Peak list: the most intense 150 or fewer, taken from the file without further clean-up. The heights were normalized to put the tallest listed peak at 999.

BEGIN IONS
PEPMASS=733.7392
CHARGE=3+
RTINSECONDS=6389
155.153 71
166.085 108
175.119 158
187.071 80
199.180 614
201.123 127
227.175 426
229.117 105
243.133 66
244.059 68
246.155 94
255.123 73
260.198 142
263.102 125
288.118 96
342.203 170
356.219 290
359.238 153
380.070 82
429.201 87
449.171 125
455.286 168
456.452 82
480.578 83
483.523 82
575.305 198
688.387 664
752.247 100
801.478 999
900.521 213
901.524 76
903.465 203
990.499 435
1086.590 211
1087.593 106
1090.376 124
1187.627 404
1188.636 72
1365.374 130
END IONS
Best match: IIEVIDDTLTGEVLLDEALK
Confidence in the match: very likely
PTMs: none | Chemical formula: C98H167N21O35 | Theoretical neutral mass: 2198.1933 Da | Error: +1.1 ppm | Matched intensity: 60% | Bonds covered: 8 of 19 | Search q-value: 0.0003 | Protein match: Vacuolar protein sorting-associated protein 74 (SMACR_06423, A0A8S8ZB88) | Protein positions: 130-149 | Neutral mass: 2198.196 Da | Residues the ladder does not order: I5-T10, G11-V13, D16-A18, L19-K20
Fragment assignments: 260.20 y2+; 575.31 y5+; 688.39 y6+; 801.48 y7+; 1086.59 y10+; 227.18 b2+; 356.22 b3+; 455.29 b4+; 199.18 a2+; 187.07 GE internal; 201.12 EV-CO internal; 229.12 EV internal; 243.13 IE internal; 288.12 TGE internal; 342.20 IEV internal; 429.20 LDEA internal; 1087.59 y10+ isotope

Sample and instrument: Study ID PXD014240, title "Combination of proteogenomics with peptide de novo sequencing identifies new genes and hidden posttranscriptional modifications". Sample source (organism): Sordaria macrospora. Sample conditions: strain: R19027 (wild type); genotype: wild type; genome: PRJNA391581; material: mycelium; time: 7 days; medium: BMM liquid medium; method: trypsin digestion, pH 8. Proteolytic enzyme: trypsin.